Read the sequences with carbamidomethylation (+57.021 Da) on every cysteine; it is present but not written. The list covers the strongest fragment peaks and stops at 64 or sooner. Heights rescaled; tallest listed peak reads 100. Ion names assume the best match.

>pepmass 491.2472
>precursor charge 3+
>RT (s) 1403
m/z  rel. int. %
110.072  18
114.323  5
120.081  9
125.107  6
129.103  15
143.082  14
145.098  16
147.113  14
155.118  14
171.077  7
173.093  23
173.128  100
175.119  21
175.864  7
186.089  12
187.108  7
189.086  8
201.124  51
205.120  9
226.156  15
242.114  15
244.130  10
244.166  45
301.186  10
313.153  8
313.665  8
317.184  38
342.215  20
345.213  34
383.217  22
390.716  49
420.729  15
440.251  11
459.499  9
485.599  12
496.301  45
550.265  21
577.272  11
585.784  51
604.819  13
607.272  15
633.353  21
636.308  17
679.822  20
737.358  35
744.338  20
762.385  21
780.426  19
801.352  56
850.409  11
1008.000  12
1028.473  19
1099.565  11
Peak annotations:
147.113: y1 +K
244.166: y2 +P
345.213: y3 +T
607.272: y5 +M[Oxidation]D
744.338: y6 +H
801.352: y7 +G
1028.473: y9 +NI
550.265: y10^2 +A
585.784: y11^2 +A
636.308: y12^2 +T
679.822: y13^2 +S
201.124: b2 +LS
129.103: y1-18
226.156: y2-18
737.358: y7-64
577.272: y11-17^2
173.128: a2
143.082: AA internal
145.098: TA-28 internal
171.077: ST-18 internal
173.093: TA internal
186.089: AN internal
189.086: ST internal
244.130: TAA internal
110.072: imm H
ID: LSTAANIGHM[Oxidation]DTPK, 99%
Calculated mass: 1470.7137 Da | Precursor mass error: +4.1 ppm | Share of listed intensity explained: 59% | Bond coverage: 11 of 13 | From protein: Solute carrier family 41 member 1 (SLC41A1, Q8IVJ1) | Protein positions: 157-170 | Neutral mass: 1470.720 Da | Residues the ladder does not order: N6-I7, M10-D11

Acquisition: Source species: Homo sapiens. Digested with trypsin. Fragmentation method: HCD.